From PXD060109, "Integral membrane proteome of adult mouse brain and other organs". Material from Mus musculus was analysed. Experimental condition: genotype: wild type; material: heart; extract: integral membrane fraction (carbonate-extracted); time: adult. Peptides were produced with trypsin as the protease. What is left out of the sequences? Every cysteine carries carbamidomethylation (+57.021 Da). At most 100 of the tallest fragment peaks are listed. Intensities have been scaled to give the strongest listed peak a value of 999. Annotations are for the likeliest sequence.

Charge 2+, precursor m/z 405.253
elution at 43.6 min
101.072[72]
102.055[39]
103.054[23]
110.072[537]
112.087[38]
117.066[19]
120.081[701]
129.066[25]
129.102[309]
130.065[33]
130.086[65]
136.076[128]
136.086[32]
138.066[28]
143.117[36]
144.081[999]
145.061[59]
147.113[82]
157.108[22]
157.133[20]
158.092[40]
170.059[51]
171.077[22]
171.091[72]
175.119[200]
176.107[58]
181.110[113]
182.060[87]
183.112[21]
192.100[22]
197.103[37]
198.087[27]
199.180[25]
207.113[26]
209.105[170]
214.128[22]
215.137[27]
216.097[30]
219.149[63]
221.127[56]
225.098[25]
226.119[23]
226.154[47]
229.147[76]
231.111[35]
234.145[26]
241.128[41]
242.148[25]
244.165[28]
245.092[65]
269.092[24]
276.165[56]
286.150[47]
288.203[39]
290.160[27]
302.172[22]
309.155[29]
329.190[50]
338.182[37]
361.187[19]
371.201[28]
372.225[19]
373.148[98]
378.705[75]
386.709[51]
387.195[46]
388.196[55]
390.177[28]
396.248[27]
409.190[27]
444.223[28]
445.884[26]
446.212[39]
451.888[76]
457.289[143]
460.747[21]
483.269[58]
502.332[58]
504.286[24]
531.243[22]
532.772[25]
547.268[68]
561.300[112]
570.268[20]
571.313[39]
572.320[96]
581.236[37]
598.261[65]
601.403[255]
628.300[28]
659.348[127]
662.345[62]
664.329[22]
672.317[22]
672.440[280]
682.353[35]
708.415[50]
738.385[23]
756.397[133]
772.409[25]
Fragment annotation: 175.119 = y1 +R, 288.203 = y2 +L, 502.332 = y4 +IT, 601.403 = y5 +V, 672.440 = y6 +A, 209.105 = b2 +HA, 157.108 = y1-H2O, 158.092 = y1-NH3, 372.225 = y3-NH3, 290.160 = b3-H2O, 181.110 = a2, 396.248 = parent-H2O^2+, 110.072 = imm. H, 112.087 = imm. R-NH3
Match: HAVITLR (98%)
Modified residues: none | Calculated mass: 808.4919 Da | Matched intensity: 24% | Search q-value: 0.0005 | Protein match: ATP-sensitive inward rectifier potassium channel 11 (Kcnj11, Q61743) | Residues: 186-192 | Precursor neutral mass: 808.491 Da | Order not shown by the fragments: I4-T5